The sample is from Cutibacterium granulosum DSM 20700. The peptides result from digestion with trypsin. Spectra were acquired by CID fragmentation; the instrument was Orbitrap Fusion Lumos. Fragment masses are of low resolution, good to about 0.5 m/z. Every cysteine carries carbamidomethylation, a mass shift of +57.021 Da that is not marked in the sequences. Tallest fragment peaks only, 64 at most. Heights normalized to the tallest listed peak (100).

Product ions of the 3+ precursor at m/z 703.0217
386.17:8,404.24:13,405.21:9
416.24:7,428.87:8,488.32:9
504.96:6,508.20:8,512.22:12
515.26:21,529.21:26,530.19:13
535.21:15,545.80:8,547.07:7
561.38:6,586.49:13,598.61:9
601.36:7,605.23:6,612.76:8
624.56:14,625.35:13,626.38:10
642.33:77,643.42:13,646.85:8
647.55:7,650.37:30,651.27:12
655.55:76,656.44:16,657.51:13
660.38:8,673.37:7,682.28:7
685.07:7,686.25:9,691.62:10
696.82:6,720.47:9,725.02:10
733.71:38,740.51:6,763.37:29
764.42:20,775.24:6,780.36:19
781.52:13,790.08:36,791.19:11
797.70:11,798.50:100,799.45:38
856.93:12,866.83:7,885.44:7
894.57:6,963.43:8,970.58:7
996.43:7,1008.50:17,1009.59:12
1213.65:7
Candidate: GETQILGVSTLNMLDMEQK
Assignment confidence: 99%
Lower-ranked matches: none in contention
Modifications: none
Precursor mass error: +4.5 ppm
From protein: Polyribonucleotide nucleotidyltransferase (pnp, U1F923)
Protein positions: 371-389
Measured neutral mass: 2106.043 Da
Order taken from the database: G1-Q4, G7-V8, E17-K19
Ion assignments:
386.17:8 y(3)-18,404.24:13 y(3),405.21:9 ?
416.24:7 b(4),428.87:8 ?,488.32:9 ?
504.96:6 y(8)^2,508.20:8 ?,512.22:12 b(5)-17
515.26:21 ?,529.21:26 b(5),530.19:13 ?
535.21:15 y(4),545.80:8 ?,547.07:7 ?
561.38:6 y(9)^2,586.49:13 ?,598.61:9 ?
601.36:7 ?,605.23:6 ?,612.76:8 ?
624.56:14 ?,625.35:13 ?,626.38:10 ?
642.33:77 b(6),643.42:13 b(6) iso1,646.85:8 ?
647.55:7 ?,650.37:30 y(5),651.27:12 y(5) iso1
655.55:76 y(11)^2,656.44:16 ?,657.51:13 ?
660.38:8 ?,673.37:7 ?,682.28:7 b(7)-17
685.07:7 ?,686.25:9 ?,691.62:10 ?
696.82:6 ?,720.47:9 b(14)-18^2,725.02:10 ?
733.71:38 y(13)^2,740.51:6 ?,763.37:29 y(6)
764.42:20 ?,775.24:6 ?,780.36:19 b(8)-18
781.52:13 b(8)-18 iso1,790.08:36 y(14)^2,791.19:11 ?
797.70:11 ?,798.50:100 b(8),799.45:38 b(8) iso1
856.93:12 ?,866.83:7 ?,885.44:7 b(9)
894.57:6 ?,963.43:8 ?,970.58:7 ?
996.43:7 ?,1008.50:17 y(8),1009.59:12 y(8) iso1
1213.65:7 b(12)